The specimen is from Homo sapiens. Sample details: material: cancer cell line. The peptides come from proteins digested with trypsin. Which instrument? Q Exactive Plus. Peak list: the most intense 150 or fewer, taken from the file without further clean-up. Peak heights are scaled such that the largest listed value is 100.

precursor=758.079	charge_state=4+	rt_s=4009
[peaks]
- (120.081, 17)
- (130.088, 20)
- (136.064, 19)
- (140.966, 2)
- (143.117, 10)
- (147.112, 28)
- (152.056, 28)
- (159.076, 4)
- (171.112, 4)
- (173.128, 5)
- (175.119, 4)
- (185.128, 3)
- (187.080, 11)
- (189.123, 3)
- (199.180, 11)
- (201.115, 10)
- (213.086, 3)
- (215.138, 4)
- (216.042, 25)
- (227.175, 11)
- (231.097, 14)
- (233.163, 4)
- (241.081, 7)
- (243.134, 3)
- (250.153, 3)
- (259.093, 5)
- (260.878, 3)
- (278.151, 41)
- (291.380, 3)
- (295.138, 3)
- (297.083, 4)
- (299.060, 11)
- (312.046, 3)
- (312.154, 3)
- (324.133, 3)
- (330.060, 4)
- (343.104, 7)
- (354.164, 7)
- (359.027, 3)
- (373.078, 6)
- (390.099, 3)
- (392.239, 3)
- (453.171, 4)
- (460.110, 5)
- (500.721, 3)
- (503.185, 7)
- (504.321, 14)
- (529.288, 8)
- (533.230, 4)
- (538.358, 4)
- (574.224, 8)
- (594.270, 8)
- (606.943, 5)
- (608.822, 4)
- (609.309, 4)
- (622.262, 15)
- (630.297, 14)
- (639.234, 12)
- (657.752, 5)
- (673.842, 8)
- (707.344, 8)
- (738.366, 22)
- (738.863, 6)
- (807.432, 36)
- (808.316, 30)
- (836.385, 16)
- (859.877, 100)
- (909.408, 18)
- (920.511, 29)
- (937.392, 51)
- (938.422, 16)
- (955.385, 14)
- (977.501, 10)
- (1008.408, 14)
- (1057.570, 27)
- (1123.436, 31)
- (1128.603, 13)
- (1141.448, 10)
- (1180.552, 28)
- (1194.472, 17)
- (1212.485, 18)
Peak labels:
y1: 147.112
y2: 278.151
y4: 504.321
y7: 807.432
y8: 920.511
y9: 1057.570
y9^2: 529.288
y10: 1128.603
y12^2: 673.842
y13^2: 738.366
y14^2: 859.877
y15^2: 909.408
y16^3: 630.297
b2: 259.093
b8: 955.385
b10: 1141.448
b11: 1212.485
y1-17: 130.088
b2-18: 241.081
b3-18: 354.164
b5-18: 622.262
b7-18: 808.316
b9-18: 1008.408
b10-18: 1123.436
b11-18: 1194.472
a2: 231.097
int AV-28: 143.117
int AV: 171.112
int LL-28: 199.180
int EL-28: 215.138
int LL: 227.175
int EL: 243.134
int VY[+79.9663]: 343.104
int Y[+79.9663]E: 373.078
int HGEE: 453.171
int Y[+79.9663]ES: 460.110
imm Y(ph): 216.042
y13^2 13C: 738.863
Match: EELMHGEEADAVY[+79.9663]ESMAHLSTDLLMK
Certainty: 0.99
Modifications: phosphorylation on Y13
Cleavages seen: 14 of 25
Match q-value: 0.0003
Taxon: Homo sapiens
Precursor neutral mass: 3028.287 Da
Residues whose order the peaks leave open: L3-E8, A9-D10, S15-M16, S20-D22